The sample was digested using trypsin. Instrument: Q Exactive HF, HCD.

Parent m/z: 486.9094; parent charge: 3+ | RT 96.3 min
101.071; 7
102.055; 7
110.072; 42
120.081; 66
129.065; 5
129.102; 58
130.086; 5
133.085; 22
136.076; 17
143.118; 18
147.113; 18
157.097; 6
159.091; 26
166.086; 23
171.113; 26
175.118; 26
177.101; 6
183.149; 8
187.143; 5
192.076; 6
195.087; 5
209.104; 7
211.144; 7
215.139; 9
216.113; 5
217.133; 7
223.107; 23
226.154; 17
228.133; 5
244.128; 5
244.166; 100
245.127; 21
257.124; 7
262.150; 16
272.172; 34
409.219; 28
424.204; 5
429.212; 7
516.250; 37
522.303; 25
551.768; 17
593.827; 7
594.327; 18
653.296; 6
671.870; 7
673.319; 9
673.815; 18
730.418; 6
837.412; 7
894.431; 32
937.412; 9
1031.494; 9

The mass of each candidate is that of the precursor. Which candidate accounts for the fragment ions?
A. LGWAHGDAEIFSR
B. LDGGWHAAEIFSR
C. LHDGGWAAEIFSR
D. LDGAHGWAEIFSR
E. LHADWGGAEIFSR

The answer is LGWAHGDAEIFSR, option A.

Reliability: high
Matched peaks: 102.055 immonium E; 110.072 immonium H; 120.081 immonium F; 143.118 a2; 159.091 immonium W; 171.113 b2; 175.118 y1; 195.087 internal HG; 209.104 internal AH; 245.127 y2-17; 262.150 y2; 409.219 y3; 516.250 y9^2; 522.303 y4; 551.768 y10^2; 673.319 y12^2; 837.412 y7; 894.431 y8; 937.412 b9; 1031.494 y9